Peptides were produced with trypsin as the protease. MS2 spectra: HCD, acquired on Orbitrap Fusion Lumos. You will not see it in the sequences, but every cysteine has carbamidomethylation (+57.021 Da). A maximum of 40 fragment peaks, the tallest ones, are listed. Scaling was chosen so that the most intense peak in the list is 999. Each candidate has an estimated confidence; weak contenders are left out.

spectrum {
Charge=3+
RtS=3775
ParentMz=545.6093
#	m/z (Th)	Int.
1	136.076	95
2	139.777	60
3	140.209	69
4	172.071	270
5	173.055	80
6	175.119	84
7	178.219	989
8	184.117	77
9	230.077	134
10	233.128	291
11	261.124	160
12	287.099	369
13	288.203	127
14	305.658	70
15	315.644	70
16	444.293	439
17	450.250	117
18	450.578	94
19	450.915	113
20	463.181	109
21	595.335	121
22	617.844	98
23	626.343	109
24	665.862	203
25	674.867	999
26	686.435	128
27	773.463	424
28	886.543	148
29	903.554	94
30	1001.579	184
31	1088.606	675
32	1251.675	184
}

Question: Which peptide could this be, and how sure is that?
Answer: GGGDPYSDLSK[+114.0429]GVLR
Probability correct: 0.99

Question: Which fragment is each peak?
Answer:
136.08 → immonium Y
172.07 → b3
173.06 → GD internal
175.12 → y1
230.08 → GGD internal
233.13 → PY-CO internal
261.12 → PY internal
287.10 → b4
288.20 → y2
444.29 → y4
463.18 → DPYS internal
626.34 → y10++
665.86 → y11-H2O++
674.87 → y11++
686.44 → y5
773.46 → y6
886.54 → y7
1001.58 → y8
1088.61 → y9
1251.68 → y10

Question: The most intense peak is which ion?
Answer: Ion: y11++. m/z: 674.867. Corresponds to the last 11 residues (PYSDLSKGVLR), charge 2+.